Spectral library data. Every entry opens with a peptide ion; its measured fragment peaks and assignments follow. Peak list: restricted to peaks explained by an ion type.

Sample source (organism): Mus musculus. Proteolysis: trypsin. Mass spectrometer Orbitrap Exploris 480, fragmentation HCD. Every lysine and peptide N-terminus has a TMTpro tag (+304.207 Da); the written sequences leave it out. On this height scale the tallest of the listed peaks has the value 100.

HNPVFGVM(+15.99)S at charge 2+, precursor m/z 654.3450
120.08[4] imm(F)
157.10[5] internal-GV
169.13[16] internal-PV-CO
189.09[20] y2-CH4SO
197.13[4] internal-PV
205.10[5] internal-FG
235.08[13] y2-H2O
247.11[4] internal-VM(+15.99)
253.09[44] y2
288.16[3] y3-CH4SO
304.13[7] internal-GVM(+15.99)
304.17[8] internal-VFG
305.22[3] intact tag
311.17[2] internal-NPV
344.20[2] internal-PVF
345.18[3] y4-CH4SO
352.16[3] y3
368.21[3] b4-NH3(2+)
376.73[33] b4(2+)
401.22[5] internal-PVFG
414.28[11] a1
442.28[42] b1
450.26[14] b5(2+)
451.20[6] internal-FGVM(+15.99)
478.77[26] b6(2+)
492.25[2] y5-CH4SO
528.33[13] a2
538.31[2] b2-H2O
539.29[2] b2-NH3
556.25[3] y5
556.32[100] b2
724.45[15] a4
735.42[2] b4-NH3
752.44[22] b4
871.52[6] a5
899.51[8] b5
956.53[15] b6
1027.61[4] a7
1055.61[3] b7
Estimated probability: 0.99